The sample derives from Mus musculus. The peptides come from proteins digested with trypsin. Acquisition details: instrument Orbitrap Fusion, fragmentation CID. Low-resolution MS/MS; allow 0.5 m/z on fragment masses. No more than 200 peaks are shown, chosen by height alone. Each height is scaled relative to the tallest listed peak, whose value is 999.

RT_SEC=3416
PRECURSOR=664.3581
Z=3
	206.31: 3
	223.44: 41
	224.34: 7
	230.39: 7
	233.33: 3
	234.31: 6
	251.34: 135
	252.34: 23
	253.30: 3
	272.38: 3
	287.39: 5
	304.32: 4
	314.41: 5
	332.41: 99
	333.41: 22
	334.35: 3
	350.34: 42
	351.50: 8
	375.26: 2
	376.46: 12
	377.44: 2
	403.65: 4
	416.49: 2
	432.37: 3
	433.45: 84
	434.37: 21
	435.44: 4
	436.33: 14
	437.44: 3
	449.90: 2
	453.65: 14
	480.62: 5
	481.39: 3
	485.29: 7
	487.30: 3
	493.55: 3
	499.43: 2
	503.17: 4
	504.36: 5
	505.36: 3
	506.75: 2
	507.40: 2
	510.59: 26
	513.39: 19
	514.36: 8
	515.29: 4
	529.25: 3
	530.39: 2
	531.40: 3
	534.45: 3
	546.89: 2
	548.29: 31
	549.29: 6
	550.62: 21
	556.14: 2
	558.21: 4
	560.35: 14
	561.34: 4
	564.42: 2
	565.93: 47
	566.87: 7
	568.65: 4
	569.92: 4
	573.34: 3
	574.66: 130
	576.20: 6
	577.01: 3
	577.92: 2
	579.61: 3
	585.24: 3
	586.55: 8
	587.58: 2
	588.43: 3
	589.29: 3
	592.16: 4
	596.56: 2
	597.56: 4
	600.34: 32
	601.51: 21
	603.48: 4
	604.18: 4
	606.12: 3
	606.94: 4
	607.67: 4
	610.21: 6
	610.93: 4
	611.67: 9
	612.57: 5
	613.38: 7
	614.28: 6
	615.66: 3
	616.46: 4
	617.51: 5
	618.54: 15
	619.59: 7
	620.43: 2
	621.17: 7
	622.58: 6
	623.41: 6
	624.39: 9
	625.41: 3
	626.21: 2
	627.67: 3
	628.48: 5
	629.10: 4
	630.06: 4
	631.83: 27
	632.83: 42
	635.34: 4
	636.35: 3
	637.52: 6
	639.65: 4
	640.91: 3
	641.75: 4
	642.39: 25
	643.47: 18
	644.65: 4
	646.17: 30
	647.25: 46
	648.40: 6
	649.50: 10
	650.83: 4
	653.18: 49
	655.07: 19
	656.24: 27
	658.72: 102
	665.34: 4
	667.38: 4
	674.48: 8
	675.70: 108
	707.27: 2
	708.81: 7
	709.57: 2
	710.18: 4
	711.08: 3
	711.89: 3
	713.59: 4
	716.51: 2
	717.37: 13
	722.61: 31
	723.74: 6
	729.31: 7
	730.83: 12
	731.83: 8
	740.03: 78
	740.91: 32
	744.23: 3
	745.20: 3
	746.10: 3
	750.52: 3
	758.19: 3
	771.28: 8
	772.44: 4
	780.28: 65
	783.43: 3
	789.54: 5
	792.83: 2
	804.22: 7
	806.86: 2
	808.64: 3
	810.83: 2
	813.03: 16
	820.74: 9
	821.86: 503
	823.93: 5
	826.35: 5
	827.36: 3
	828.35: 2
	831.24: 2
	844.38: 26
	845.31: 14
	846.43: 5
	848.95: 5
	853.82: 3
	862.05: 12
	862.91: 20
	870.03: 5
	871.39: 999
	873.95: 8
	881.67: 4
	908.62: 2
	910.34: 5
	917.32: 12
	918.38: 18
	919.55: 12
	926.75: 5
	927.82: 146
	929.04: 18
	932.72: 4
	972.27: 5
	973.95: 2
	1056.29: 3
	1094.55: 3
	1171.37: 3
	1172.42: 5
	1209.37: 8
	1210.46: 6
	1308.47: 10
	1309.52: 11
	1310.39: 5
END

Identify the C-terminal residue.
That is lysine (K).

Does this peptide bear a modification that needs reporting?
Modified: yes (a TMT 6/10/11-plex tag on K10 and a TMT 6/10/11-plex tag on K13).

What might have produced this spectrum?
1. HLVYESDQNK[TMT6plex]DGK[TMT6plex]	confident

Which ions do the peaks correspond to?
223.44 [a2] | 251.34 [b2] | 332.41 [b3-H2O] | 350.34 [b3] | 351.50 [b3 M+1] | 433.45 [y2] | 434.37 [y2 M+1] | 510.59 [y5++] | 574.66 [y6++] | 631.83 [y7++] | 642.39 [b5] | 658.72 [parent-H2O+++] | 675.70 [y8++] | 722.61 [b10++] | 740.03 [y9++] | 780.28 [b11++] | 821.86 [y10++] | 844.38 [b7] | 845.31 [b7 M+1] | 871.39 [y11++] | 927.82 [y12++]